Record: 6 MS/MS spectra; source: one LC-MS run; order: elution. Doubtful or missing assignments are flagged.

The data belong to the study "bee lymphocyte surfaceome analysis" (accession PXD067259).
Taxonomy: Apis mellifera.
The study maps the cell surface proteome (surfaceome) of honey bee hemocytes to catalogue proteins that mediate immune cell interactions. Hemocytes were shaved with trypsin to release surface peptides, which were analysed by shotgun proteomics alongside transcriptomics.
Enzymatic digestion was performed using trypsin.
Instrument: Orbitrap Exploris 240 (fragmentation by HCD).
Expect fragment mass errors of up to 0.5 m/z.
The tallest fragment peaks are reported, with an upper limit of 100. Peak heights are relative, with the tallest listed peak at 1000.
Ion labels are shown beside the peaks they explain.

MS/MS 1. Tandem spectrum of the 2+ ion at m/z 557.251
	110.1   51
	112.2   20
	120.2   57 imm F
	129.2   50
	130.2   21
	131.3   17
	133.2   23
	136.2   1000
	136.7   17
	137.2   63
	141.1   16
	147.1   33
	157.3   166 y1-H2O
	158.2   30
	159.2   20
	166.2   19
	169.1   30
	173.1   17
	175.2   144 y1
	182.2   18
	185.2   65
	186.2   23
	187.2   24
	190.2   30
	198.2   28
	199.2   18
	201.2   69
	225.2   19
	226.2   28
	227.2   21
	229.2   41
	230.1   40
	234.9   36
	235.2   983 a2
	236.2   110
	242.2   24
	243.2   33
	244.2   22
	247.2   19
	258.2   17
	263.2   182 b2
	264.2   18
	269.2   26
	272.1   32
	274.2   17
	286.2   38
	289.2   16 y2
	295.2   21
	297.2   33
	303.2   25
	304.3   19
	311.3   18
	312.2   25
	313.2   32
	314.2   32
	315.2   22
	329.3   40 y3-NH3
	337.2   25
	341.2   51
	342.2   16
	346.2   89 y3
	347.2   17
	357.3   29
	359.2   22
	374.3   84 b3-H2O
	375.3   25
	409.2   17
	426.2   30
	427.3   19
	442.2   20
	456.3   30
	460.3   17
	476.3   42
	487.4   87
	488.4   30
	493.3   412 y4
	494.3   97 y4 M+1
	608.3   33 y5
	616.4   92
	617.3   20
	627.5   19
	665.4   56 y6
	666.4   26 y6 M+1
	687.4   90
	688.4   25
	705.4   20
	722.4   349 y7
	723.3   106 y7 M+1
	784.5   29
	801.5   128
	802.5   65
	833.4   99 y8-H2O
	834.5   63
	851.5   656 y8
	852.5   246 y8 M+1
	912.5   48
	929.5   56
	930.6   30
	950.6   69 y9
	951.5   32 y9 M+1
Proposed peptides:
* YVEGGDFGNR, probability 99%
Modifications: none
Elemental formula: C48H68N14O17
Organism: Apis mellifera

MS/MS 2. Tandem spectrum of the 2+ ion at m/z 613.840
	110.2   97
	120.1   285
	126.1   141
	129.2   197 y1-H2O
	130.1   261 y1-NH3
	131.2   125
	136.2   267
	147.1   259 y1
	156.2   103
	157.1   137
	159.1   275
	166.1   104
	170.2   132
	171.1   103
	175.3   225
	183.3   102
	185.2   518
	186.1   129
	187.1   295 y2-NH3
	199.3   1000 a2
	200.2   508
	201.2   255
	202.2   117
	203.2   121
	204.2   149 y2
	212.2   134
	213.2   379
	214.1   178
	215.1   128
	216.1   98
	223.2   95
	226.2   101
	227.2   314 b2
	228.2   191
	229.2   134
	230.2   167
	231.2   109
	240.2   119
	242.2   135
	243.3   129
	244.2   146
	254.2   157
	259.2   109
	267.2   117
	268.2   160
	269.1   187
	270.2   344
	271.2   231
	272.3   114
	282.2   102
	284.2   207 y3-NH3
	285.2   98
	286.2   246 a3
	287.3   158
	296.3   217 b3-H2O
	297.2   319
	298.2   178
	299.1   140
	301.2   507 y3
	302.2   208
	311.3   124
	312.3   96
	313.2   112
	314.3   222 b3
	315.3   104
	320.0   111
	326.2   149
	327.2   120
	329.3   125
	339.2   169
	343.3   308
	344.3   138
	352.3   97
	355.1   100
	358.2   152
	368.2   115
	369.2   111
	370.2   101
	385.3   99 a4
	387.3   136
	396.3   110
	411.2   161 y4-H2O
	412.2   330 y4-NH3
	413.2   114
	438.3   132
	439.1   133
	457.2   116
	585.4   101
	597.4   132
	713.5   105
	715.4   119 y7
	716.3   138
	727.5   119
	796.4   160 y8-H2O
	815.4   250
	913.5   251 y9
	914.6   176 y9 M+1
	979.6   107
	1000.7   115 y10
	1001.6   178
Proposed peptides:
* LISVVGNDQPGK, probability 99%
Modifications: none
Elemental formula: C53H91N15O18
Organism: Apis mellifera

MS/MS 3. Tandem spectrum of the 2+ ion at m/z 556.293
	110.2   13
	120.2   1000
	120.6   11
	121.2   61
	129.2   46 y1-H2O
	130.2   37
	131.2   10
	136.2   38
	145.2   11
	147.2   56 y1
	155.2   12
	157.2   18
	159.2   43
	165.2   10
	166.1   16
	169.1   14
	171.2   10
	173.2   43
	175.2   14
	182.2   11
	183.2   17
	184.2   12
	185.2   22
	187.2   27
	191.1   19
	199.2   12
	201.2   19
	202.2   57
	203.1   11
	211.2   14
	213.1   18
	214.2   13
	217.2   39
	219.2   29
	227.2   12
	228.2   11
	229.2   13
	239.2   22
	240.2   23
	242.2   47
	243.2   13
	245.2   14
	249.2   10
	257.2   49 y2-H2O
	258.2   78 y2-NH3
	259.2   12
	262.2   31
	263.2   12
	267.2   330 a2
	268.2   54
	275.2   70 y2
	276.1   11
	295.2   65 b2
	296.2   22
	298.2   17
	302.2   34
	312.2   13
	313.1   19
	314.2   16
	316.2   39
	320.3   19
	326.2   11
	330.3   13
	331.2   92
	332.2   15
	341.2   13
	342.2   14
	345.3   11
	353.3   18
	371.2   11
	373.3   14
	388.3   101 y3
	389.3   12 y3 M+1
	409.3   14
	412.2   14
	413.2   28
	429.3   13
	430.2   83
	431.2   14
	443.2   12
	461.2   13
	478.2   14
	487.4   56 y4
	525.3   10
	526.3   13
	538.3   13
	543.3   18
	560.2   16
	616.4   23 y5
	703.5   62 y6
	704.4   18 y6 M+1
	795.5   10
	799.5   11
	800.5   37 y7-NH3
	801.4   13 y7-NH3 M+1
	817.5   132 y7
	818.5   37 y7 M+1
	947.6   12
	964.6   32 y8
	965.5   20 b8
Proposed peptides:
* FFNSEVLQK, probability 99%
Modifications: none
Elemental formula: C52H78N12O15
Organism: Apis mellifera

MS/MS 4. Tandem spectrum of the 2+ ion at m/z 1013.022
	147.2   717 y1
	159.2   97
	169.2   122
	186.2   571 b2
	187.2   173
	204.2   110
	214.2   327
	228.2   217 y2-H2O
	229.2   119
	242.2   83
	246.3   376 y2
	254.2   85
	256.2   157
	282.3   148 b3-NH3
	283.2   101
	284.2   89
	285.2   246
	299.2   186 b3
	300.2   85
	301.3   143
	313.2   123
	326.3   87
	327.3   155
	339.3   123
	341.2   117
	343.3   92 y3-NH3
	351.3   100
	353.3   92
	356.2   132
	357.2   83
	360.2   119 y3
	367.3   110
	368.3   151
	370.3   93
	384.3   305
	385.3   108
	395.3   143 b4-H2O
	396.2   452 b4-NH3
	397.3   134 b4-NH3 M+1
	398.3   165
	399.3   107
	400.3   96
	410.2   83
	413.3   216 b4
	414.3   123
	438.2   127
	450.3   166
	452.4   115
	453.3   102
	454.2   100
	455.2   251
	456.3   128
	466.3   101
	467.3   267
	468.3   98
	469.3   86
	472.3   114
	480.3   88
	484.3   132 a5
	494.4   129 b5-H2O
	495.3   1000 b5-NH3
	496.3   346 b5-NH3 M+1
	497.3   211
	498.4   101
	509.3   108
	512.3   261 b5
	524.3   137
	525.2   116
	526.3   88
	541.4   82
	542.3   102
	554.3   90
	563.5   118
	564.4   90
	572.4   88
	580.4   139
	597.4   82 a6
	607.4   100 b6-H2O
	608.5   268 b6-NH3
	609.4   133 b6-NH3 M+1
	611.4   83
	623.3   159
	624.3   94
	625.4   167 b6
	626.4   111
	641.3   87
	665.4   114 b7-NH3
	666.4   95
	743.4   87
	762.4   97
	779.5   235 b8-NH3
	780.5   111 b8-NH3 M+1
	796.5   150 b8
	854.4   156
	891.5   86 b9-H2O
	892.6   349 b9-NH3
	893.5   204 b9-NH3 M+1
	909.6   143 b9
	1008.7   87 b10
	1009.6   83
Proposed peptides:
* QGLNVLGNIVQGNGDSVNVQ, probability 99%
Modifications: none
Elemental formula: C84H141N27O31
Organism: Apis mellifera

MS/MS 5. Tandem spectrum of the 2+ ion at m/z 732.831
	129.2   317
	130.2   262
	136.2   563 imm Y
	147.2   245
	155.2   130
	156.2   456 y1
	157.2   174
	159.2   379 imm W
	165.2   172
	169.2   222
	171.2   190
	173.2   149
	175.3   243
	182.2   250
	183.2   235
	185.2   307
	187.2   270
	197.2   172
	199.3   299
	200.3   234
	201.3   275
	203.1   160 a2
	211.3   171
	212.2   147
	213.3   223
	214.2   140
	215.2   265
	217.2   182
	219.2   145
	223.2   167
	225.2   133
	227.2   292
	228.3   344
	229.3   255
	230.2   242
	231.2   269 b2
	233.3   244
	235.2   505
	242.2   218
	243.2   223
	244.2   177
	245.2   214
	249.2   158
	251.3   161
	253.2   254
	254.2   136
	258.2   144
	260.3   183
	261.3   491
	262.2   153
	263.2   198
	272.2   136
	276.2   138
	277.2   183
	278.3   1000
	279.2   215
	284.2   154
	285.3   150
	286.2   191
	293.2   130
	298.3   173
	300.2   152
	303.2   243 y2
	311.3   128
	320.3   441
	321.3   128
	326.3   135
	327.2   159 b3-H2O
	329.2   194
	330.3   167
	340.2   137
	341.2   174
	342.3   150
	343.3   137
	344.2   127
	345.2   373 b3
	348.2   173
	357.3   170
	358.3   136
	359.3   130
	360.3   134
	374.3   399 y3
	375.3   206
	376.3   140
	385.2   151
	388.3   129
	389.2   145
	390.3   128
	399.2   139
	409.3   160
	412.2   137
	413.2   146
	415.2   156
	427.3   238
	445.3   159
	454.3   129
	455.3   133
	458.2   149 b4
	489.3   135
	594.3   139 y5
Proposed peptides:
* DDNLWNLGYAFH, probability 50%

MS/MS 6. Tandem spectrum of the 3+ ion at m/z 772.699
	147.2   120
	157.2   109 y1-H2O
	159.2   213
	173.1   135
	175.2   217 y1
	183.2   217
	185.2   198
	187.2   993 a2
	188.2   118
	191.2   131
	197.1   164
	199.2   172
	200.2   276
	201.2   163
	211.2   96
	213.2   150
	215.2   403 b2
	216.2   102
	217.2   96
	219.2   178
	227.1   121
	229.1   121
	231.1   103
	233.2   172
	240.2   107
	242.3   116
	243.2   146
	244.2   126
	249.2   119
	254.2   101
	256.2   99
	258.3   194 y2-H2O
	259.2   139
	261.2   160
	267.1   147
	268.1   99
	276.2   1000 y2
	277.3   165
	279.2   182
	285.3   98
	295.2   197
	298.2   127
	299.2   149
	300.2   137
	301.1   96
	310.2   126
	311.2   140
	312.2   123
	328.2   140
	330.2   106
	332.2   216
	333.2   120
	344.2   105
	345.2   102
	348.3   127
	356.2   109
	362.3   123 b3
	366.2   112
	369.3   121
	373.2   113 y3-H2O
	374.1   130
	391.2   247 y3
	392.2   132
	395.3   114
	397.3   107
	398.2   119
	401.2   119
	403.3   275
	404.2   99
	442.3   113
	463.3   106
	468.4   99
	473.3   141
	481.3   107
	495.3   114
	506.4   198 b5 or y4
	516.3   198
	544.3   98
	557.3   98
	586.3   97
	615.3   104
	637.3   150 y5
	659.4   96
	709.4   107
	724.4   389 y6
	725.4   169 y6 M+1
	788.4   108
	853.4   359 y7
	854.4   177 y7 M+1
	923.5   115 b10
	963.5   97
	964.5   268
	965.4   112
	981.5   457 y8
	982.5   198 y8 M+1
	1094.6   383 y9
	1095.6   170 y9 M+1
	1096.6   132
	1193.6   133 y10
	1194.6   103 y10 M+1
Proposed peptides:
* TIFGSSSSGVAQVIQESMDDTR isolated at M+1, probability 99%
Modifications: none
Elemental formula: C95H155N27O38S
Organism: Apis mellifera